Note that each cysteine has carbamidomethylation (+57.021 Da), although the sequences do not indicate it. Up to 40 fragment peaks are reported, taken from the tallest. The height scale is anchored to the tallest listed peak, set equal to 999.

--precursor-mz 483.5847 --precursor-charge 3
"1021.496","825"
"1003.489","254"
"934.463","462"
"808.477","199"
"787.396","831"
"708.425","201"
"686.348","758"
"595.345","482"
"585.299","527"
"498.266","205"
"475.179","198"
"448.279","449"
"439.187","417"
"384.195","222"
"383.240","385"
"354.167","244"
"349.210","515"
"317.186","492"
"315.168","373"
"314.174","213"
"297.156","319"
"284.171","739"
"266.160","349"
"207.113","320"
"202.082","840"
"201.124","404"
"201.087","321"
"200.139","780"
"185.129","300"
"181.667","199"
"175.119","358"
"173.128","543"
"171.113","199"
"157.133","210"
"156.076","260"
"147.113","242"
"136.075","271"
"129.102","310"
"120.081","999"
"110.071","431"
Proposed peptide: LSNISFTTSDVHK
Assignment confidence: 0.99
Alternative assignments: -
Modifications: none
Calculated mass: 1447.7307 Da
Mass error: +1.1 ppm
Intensity explained: 59%
Bonds covered: 11 of 12
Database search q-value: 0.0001
From protein: Methyltransferase domain-containing protein (Rv0839, I6X9X6)
Protein positions: 88-100
Species: Mycobacterium tuberculosis
Ions assigned: 120.081 (imm. F) | 202.082 (SN internal) | 787.396 (y(7)) | 1021.496 (y(9)) | 686.348 (y(6)) | 284.171 (y(2)) | 173.128 (a(2)) | 585.299 (y(5)) | 934.463 (y(8)) | 110.071 (imm. H) | 201.124 (b(2)) | 383.240 (y(3)) | 315.168 (b(3)) | 266.160 (y(2)-H2O) | 297.156 (b(3)-H2O) | 129.102 (y(1)-H2O) | 1003.489 (y(9)-H2O) | 147.113 (y(1)) | 498.266 (y(4))

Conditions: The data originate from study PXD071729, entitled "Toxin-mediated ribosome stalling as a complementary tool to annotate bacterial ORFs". organism=Mycobacterium tuberculosis H37Rv. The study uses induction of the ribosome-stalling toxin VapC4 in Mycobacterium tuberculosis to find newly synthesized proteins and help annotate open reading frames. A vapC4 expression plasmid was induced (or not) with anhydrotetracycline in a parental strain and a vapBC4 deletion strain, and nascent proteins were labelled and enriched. Enzyme used for proteolysis: trypsin. MS/MS acquired on Orbitrap Eclipse.